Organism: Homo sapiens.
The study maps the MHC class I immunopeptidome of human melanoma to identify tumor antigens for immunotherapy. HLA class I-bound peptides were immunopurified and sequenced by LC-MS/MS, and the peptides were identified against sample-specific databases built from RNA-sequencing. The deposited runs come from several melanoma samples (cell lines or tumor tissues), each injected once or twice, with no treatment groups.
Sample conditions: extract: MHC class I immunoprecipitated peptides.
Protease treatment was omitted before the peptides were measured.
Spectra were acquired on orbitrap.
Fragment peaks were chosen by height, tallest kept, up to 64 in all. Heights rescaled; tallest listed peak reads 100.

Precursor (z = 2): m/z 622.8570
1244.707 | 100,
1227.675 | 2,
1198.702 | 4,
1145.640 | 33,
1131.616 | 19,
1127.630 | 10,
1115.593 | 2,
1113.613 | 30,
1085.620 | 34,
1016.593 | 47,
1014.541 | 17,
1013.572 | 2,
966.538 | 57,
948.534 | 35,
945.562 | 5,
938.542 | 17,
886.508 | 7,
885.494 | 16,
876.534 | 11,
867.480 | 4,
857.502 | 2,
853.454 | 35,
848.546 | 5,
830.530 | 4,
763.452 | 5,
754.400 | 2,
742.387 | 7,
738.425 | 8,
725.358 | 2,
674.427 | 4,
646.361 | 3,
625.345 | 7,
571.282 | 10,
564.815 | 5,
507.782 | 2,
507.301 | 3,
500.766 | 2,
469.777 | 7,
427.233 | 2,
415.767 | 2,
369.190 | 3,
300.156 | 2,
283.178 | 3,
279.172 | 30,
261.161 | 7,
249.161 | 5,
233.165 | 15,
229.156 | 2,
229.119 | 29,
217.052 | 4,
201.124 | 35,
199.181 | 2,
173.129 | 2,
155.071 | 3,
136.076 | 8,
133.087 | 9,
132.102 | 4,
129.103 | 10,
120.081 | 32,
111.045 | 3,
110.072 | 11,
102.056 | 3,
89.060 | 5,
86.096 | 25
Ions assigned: 86.096: immonium L/I, 102.056: immonium E, 120.081: immonium F, 132.102: y_1, 201.124: a_2, 229.119: b_2, 261.161: y_2-H2O, 279.172: y_2, 283.178: internal PGK, 300.156: b_3, 369.190: internal DRP, 415.767: y_7(2+), 427.233: b_8(2+), 564.815: y_10-NH3(2+), 571.282: b_5, 674.427: y_6, 725.358: b_7, 830.530: y_7, 853.454: b_8, 938.542: a_9, 945.562: y_8, 948.534: b_9-H2O, 966.538: b_9, 1016.593: y_9, 1085.620: a_10, 1113.613: b_10, 1127.630: y_10-H2O, 1145.640: y_10, 1244.707: p
Best match: VEADRPGKLFI, probability 0.99
Elemental formula: C57H93N15O16; Calculated mass: 1243.6925 Da; Cleavages seen: 9 of 10; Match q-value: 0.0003; Order not fixed by the main ion series: P6-G7